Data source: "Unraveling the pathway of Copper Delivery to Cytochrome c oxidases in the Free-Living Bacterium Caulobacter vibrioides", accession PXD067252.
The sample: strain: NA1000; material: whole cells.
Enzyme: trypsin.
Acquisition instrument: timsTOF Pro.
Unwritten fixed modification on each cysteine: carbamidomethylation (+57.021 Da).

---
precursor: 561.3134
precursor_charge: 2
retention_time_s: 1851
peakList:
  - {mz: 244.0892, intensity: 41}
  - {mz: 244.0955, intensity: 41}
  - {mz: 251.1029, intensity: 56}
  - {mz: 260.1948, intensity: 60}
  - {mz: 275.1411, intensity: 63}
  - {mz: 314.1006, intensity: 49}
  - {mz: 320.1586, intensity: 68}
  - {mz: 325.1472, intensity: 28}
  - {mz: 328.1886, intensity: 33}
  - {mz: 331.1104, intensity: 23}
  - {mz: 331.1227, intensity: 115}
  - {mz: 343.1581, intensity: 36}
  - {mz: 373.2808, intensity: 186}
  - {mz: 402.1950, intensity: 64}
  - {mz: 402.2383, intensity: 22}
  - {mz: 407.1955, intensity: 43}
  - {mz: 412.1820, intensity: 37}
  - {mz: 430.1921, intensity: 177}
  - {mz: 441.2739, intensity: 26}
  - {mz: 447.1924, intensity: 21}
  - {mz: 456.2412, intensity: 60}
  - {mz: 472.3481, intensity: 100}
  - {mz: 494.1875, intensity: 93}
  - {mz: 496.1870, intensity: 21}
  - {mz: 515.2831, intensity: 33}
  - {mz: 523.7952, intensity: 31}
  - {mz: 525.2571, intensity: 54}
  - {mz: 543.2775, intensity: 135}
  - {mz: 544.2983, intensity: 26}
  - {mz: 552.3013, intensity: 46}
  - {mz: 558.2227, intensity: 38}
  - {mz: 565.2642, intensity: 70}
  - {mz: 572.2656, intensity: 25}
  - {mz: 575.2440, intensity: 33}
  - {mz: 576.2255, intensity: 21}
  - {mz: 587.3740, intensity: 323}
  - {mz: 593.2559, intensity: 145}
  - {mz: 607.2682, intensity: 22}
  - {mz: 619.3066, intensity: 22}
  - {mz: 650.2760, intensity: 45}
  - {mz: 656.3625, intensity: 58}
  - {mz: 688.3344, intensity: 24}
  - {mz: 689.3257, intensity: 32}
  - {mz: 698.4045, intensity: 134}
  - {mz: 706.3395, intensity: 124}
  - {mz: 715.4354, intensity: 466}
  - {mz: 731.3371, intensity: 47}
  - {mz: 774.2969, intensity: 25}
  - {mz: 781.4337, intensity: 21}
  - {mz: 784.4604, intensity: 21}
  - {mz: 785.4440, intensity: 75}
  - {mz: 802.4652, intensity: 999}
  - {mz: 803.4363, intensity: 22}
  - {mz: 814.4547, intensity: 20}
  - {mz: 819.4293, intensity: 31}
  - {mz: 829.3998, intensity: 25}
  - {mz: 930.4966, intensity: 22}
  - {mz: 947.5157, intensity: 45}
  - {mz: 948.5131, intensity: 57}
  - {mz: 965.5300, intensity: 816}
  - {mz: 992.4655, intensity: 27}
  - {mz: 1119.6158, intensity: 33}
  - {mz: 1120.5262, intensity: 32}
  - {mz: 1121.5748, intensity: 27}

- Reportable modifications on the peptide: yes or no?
  No reportable modification.

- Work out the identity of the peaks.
  251.1029  internal YS
260.1948  y2
320.1586  b3
328.1886  internal DVI
331.1227  internal SQD
343.1581  internal QDV
373.2808  y3
407.1955  b4
430.1921  internal SQDV
456.2412  internal QDVI
472.3481  y4
494.1875  internal YSQD
523.7952  y9-H2O^2
552.3013  prec-H2O^2
587.3740  y5
650.2760  b6
698.4045  y6-NH3
715.4354  y6
731.3371  b7-H2O
784.4604  y7-H2O
785.4440  y7-NH3
802.4652  y7
947.5157  y8-H2O
948.5131  y8-NH3
965.5300  y8

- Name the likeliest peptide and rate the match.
  GVYSQDVILK
Reliability: 0.99
Competing matches: none